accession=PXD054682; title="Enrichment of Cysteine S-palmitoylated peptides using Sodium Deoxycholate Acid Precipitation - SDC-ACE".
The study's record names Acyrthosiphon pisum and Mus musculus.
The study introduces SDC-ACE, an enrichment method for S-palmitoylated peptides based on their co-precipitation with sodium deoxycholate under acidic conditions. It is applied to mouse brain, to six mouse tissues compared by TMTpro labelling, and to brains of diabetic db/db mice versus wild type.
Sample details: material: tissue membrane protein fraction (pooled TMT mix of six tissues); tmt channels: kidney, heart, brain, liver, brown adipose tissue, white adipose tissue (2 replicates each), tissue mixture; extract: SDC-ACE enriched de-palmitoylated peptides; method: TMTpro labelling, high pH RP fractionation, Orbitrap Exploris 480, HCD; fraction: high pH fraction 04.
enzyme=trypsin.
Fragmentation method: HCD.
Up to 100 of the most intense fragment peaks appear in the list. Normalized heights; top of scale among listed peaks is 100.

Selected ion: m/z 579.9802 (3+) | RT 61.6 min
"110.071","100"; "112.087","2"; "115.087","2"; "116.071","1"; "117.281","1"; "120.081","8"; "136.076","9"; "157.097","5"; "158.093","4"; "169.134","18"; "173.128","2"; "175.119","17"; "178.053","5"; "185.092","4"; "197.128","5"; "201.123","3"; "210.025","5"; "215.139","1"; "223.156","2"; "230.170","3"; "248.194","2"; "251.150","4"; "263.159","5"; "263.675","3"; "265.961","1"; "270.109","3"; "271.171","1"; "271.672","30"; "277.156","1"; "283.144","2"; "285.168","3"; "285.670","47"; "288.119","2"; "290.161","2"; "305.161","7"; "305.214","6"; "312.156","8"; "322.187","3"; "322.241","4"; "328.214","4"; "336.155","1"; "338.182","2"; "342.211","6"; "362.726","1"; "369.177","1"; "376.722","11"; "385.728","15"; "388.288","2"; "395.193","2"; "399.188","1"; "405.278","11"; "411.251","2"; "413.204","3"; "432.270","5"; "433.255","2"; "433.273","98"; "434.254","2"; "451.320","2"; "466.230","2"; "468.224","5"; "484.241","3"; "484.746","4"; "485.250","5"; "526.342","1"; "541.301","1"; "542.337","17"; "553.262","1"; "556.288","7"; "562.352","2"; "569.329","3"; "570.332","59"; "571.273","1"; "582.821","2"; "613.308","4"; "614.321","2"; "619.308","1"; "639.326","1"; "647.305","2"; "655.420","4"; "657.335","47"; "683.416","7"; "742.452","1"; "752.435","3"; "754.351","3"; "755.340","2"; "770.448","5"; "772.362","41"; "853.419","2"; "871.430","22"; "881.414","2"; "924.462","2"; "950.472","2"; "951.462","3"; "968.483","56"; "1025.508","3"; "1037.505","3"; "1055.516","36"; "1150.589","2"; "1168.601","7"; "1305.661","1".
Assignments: y_1 +R (175.12) | y_2 +F (322.19) | y_3 +Y (485.25) | y_4 +A (556.29) | y_5 +T (657.34) | y_6 +D (772.36) | y_7 +V (871.43) | y_8 +P (968.48) | y_8 2+ (484.75) | y_9 +S (1055.52) | y_10 +L (1168.60) | y_11 +H (1305.66) | b_1 +[TMTpro]-Q (433.27) | b_2 +H (570.33) | b_2 2+ (285.67) | b_3 +L (683.42) | b_3 2+ (342.21) | b_4 +S (770.45) | b_4 2+ (385.73) | b_5 2+ +P (434.25) | b_7 2+ +VD (541.30) | y_1-NH3 (158.09) | y_2-NH3 (305.16) | y_3-NH3 (468.22) | y_5-H2O (639.33) | y_6-H2O (754.35) | y_6-NH3 (755.34) | y_7-H2O (853.42) | y_8-H2O (950.47) | y_8-NH3 (951.46) | y_9-H2O (1037.51) | y_10-H2O (1150.59) | b_2-NH3 2+ (277.16) | b_4-H2O (752.44) | b_4-H2O 2+ (376.72) | b_8-H2O 2+ (582.82) | a_1 (405.28) | a_2 (542.34) | a_3 (655.42) | a_4 (742.45) | internal SP-CO (157.10) | internal PV-CO (169.13) | internal LS-CO (173.13) | internal SP (185.09) | internal PV (197.13) | internal LS (201.12) | internal HL-CO (223.16) | internal HL (251.15) | internal DTA-H2O (270.11) | internal DTA (288.12) | internal PVD (312.16) | internal TAY (336.16) | internal HLS (338.18) | internal SPVD (399.19) | internal PVDT (413.20) | internal PVDTA (484.24) | internal PVDTAY (647.31) | Imm-H (110.07) | Imm-R-NH3 (112.09) | Imm-F (120.08) | Imm-Y (136.08) | whole tag (305.21)
Top hit: [TMTpro]-QHLSPVDTAYFR [high, 99%]
PTMs: a TMTpro tag on the N-terminus
Elemental formula: C73[13C]7H121N19[15N]2O22
Calculated monoisotopic mass: 1736.9171 Da
Intensity explained: 87%
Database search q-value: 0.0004
Protein match: Alanine--glyoxylate aminotransferase 2, mitochondrial (Agxt2, Q3UEG6)
Species: Mus musculus
Neutral mass: 1736.919 Da